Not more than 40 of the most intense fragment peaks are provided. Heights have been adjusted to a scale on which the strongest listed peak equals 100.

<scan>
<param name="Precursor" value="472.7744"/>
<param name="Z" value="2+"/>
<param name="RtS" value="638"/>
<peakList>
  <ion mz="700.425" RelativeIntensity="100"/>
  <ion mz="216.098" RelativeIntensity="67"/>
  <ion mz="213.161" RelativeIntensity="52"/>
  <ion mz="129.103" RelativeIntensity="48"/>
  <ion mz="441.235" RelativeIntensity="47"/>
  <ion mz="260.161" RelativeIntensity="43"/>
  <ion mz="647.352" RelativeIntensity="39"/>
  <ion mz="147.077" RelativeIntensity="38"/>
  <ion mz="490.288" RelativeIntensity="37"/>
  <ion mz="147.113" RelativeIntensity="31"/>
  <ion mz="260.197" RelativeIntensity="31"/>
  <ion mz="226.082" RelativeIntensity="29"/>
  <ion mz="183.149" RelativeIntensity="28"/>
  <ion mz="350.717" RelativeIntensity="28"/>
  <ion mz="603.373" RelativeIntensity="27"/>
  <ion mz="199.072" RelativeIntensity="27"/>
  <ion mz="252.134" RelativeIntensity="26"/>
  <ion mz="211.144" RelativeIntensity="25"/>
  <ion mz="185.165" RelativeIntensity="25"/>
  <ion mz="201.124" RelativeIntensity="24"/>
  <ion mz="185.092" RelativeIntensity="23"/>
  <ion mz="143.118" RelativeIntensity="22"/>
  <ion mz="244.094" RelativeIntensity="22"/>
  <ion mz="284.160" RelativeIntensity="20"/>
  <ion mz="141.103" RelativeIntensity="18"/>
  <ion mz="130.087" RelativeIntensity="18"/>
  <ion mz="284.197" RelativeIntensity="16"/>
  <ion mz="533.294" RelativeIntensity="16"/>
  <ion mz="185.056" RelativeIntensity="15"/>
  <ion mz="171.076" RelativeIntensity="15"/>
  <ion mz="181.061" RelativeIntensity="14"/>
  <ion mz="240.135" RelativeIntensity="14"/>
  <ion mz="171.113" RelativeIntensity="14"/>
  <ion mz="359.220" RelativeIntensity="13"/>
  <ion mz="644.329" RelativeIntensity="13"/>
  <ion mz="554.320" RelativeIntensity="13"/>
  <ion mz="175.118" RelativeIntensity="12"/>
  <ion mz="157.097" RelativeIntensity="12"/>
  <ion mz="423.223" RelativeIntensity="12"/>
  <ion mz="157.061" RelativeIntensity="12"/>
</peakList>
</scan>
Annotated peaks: 129.103 -> y1-18, 147.113 -> y1, 143.118 -> a2, 130.087 -> y1-17, 284.197 -> b3, 533.294 -> y5, 171.113 -> b2, 644.329 -> y6-17
Candidates:
1) GLIQTGEVK (55%)
2) NQVLTELK (10%)
3) something else (35%)
Measured neutral mass: 943.534 Da

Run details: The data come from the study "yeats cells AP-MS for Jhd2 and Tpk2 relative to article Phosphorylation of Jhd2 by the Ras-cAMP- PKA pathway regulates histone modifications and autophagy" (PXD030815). The analysed material came from Saccharomyces cerevisiae. Sample details: material: affinity-purified protein complexes from cell lysate; medium: YPD rich medium; time: grown to OD600 1.0; extract: anti-FLAG or IgG bead affinity purification, on-bead trypsin digest. Digestion enzyme: trypsin. Instrument: Q Exactive HF (fragmentation by HCD).